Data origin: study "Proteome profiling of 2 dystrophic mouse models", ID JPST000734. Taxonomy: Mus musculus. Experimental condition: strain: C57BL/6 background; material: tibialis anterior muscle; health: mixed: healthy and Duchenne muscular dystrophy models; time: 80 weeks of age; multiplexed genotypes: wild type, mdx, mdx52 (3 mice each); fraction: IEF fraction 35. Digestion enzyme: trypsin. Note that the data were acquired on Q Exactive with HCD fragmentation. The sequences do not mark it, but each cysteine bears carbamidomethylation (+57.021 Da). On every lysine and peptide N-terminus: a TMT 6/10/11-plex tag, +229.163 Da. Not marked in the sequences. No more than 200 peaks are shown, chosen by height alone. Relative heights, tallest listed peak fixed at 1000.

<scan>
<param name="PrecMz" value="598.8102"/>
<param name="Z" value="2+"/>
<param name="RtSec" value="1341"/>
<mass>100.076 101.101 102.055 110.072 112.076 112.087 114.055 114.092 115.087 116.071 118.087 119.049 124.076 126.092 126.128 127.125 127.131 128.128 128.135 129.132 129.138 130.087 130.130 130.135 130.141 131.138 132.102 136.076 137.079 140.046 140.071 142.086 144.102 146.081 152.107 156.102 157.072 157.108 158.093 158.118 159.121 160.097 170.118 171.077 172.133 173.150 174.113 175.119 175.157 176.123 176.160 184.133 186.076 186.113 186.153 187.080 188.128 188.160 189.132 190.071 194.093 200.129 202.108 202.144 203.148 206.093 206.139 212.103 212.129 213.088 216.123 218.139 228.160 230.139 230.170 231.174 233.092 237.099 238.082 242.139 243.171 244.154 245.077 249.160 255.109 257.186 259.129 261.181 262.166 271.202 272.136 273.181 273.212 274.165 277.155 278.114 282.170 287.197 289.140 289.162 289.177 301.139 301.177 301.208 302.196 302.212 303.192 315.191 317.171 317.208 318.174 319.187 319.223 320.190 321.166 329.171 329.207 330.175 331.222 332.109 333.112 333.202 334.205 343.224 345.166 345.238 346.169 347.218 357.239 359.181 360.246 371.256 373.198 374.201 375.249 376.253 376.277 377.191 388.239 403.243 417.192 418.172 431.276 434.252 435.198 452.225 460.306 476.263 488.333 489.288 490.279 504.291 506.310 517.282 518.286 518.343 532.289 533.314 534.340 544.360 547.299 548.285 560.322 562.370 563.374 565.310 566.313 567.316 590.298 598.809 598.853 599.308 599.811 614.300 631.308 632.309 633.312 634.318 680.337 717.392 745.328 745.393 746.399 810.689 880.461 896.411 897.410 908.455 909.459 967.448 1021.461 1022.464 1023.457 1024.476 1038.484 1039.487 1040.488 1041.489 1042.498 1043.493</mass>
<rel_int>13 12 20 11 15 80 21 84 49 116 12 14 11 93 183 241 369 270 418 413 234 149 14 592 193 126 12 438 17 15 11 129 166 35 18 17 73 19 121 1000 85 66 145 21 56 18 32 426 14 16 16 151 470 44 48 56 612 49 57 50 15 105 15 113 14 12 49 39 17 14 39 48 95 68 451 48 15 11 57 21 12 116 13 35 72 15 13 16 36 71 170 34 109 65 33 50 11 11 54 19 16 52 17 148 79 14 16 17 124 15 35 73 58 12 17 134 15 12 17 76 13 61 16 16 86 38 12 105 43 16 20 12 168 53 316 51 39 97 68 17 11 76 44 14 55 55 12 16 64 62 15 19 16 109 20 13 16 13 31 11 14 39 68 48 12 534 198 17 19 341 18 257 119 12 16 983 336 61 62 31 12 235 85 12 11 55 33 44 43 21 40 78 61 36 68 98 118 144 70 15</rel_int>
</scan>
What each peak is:
y(1)+ +R	175.119
y(2)+ +N	289.162
y(3)+ +Y	452.225
y(4)+ +I	565.310
y(5)+ +D	680.337
y(7)+ +SE	896.411
b(1)+ +A	301.208
b(2)+ +S	388.239
b(3)+ +E	517.282
b(4)+ +D	632.309
b(5)+ +I	745.393
b(6)+ +Y	908.455
y(1)-H2O+	157.108
y(1)-NH3+	158.093
y(2)-NH3+	272.136
y(3)-NH3+	435.198
y(4)-H2O+	547.299
y(4)-NH3+	548.285
b(4)-H2O+	614.300
a(1)+	273.212
a(2)+	360.246
a(3)+	489.288
a(6)+	880.461
precursor-NH3++	590.298
precursor++	598.809
internal-SED	332.109
imm E	102.055
imm R-NH3	112.087
imm Y	136.076
cleaved tag	230.170
reporter	126.128
reporter	127.125
reporter	127.131
reporter	128.128
reporter	128.135
reporter	129.132
reporter	129.138
reporter	130.130
reporter	130.135
reporter	130.141
reporter	131.138
imm Y 13C	137.079
y(1)+ 13C	176.123
cleaved tag 13C	231.174
b(1)+ 13C	302.212
internal-SED 13C	333.112
b(3)+ 13C	518.286
y(4)+ 13C	566.313
y(4)+ 13C2	567.316
precursor++ 13C	599.308
precursor++ 13C2	599.811
b(4)+ 13C	633.312
b(4)+ 13C2	634.318
b(5)+ 13C	746.399
y(7)+ 13C	897.410
b(6)+ 13C	909.459
Putative peptide: ASEDIYNR
Estimated confidence: firm, 99%
Close rivals: none close
Error: +1.9 ppm
Explained intensity: 51%
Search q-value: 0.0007
Stretches of unproven order: none